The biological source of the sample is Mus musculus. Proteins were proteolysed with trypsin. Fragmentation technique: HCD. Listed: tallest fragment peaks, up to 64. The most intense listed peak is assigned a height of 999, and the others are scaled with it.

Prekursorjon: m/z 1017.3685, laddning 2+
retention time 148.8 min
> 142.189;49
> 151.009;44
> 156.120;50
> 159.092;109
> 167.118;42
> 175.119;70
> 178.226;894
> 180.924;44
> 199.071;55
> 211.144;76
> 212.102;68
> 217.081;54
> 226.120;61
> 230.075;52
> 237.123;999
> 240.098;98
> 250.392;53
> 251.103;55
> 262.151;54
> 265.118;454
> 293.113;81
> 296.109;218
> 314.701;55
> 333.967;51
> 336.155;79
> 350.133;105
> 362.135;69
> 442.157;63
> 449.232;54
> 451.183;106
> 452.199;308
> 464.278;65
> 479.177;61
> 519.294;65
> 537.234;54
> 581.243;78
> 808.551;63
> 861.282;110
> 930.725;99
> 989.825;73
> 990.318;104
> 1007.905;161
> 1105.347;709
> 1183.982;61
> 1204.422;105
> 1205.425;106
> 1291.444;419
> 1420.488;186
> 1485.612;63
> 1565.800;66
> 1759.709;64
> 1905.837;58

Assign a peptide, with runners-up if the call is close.
TYADYESVN[Deamidated]EC[Methylthio]MEGVC[Methylthio]K (secure, 99%)

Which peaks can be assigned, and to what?
296.109: y2, 452.199: y4, 581.243: y5, 861.282: y7, 990.318: y8, 1105.347: y9, 1204.422: y10, 1291.444: y11, 1420.488: y12, 265.118: b2, 336.155: b3, 451.183: b4, 237.123: a2, 199.071: int ES-18, 217.081: int ES, 293.113: int YE, 350.133: int YAD, 479.177: int ADYE, 1205.425: y10 iso1

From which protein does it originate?
Enhancer of rudimentary homolog (Erh, P84089), residues 18 to 34.

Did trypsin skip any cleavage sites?
It has none.

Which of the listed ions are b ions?
b2, b3 and b4.

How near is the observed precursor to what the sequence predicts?
Error -0.4 ppm vs. calculated m/z 1017.3689.